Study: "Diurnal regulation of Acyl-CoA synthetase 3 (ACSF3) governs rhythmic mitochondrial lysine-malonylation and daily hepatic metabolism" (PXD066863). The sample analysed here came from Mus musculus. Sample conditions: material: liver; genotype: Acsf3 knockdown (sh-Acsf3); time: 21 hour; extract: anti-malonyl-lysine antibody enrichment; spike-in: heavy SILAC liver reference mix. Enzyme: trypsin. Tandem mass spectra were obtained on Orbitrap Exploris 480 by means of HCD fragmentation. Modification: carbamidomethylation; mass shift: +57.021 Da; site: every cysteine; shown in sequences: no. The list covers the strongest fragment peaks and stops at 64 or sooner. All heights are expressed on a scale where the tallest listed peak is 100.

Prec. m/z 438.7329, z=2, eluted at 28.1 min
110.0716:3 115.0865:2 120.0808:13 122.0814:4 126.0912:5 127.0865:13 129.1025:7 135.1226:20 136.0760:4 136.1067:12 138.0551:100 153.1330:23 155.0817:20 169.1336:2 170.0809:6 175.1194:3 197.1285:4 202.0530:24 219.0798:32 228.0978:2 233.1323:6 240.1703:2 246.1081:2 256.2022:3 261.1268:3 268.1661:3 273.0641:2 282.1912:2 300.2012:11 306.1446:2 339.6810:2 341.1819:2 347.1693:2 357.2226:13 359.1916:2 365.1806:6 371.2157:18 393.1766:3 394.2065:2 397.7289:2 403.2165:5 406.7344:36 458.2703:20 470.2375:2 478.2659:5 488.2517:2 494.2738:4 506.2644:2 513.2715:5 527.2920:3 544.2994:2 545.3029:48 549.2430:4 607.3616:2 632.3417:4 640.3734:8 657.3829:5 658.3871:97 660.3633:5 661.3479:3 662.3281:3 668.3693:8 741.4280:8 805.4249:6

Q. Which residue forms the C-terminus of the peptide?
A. Residue: lysine (K).

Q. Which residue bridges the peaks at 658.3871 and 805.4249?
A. They sit 147.0378 apart, and that matches methionine (M) with oxidation (residue mass 147.0354).

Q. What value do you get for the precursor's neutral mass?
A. That works out to 875.451 Da: (m/z − 1.00728) × 2.

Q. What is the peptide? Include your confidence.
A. AM(ox)LSTGFK(+6)
Assignment confidence: high

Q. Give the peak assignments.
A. immonium F at 120.0808 | y1-H2O at 135.1226 | y1-NH3 at 136.1067 | y1 at 153.1330 | b2-CH4SO at 155.0817 | b2 at 219.0798 | int(STG-H2O) at 228.0978 | int(M(ox)L-CO) at 233.1323 | int(STG) at 246.1081 | int(M(ox)L) at 261.1268 | b3-CH4SO at 268.1661 | y2-H2O at 282.1912 | y2 at 300.2012 | int(TGF) at 306.1446 | y3 at 357.2226 | int(LSTG) at 359.1916 | y7-CH4SO++ at 371.2157 | int(STGF) at 393.1766 | y7-H2O++ at 394.2065 | y7++ at 403.2165 | precursor-CH4SO++ at 406.7344 | y4 at 458.2703 | y5-H2O at 527.2920 | y5 at 545.3029 | y6-H2O at 640.3734 | y6 at 658.3871 | y7-CH4SO at 741.4280 | y7 at 805.4249

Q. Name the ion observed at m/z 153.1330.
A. m/z 153.1330 is y1: the last residue (K), charge 1+.